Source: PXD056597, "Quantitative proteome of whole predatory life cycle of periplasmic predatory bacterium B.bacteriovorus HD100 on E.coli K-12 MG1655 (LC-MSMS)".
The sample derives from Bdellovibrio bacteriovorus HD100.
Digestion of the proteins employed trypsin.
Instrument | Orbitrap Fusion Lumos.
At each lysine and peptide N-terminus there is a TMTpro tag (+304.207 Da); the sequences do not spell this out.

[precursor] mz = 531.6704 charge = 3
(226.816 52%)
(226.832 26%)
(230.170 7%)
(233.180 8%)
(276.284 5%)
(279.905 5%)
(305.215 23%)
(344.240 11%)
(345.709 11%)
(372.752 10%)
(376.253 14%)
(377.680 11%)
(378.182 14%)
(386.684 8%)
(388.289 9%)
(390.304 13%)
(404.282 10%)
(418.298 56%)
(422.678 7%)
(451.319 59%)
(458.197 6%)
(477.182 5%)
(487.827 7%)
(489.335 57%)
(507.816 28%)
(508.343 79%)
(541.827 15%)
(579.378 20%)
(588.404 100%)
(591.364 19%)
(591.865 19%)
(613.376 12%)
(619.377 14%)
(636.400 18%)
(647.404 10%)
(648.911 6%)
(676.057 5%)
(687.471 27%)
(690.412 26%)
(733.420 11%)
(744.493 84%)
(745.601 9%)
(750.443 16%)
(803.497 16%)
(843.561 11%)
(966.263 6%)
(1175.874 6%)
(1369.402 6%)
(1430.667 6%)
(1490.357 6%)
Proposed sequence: IAVVGVNGAGK
Confidence: very high
Formula: C59[13C]14H127N15[15N]4O19
Calculated mass: 1591.9907 Da
Explained intensity: 58%
Cleavages seen: 10 of 10
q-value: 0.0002
Protein: ABC transporter, ATP-binding protein (Bd1414, Q6MN48)
Residues: 359-369
Protein's organism: Bdellovibrio bacteriovorus
Measured neutral mass: 1591.989 Da
Order not fixed by the main ion series: none
Matched peaks:
451.319 → y1
508.343 → y2
579.378 → y3
636.400 → y4
750.443 → y5
418.298 → b1
489.335 → b2
588.404 → b3
687.471 → b4
744.493 → b5
843.561 → b6
619.377 → y4-17
733.420 → y5-17
390.304 → a1
305.215 → intact tag